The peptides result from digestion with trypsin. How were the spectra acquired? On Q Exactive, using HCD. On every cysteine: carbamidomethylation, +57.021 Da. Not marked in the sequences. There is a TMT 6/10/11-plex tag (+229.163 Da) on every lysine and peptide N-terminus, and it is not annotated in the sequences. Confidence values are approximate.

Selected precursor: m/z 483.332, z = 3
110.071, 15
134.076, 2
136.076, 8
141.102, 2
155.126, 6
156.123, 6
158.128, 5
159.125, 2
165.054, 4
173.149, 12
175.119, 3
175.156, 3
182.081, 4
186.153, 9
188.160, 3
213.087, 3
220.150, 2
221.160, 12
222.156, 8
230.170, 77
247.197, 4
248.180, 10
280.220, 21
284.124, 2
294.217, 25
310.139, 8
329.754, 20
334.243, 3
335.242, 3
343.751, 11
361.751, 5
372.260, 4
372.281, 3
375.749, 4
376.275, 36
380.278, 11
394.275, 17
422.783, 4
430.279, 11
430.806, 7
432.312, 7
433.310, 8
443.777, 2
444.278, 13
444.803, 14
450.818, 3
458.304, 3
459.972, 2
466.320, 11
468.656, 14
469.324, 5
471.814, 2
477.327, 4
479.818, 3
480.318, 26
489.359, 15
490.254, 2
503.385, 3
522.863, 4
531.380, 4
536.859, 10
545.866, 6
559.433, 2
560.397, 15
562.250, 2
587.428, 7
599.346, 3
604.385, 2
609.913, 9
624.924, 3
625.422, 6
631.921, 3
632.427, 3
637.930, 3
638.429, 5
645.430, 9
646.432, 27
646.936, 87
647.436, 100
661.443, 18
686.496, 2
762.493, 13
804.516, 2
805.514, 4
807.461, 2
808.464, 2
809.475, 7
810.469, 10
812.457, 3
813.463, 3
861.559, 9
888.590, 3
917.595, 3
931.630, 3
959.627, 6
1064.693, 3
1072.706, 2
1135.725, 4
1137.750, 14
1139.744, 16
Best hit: KVTTAIK
Reliability: 0.99
Calculated mass: 1446.9742 Da
Explained intensity: 33%
Order not fixed by the main ion series: none
Identified fragments: 230.170 (whole tag); 376.275 (y1); 480.318 (b5²⁺); 294.217 (b1²⁺); 661.443 (y4); 394.275 (b3²⁺); 560.397 (y3); 489.359 (y2); 444.803 (b4²⁺); 762.493 (y5); 343.751 (b2²⁺); 536.859 (b6²⁺); 861.559 (y6); 587.428 (b1); 959.627 (b5); 477.327 (p-H2O³⁺); 335.242 (b2-NH3²⁺); 888.590 (b4); 931.630 (a5); 1072.706 (b6); 686.496 (b2); 559.433 (a1)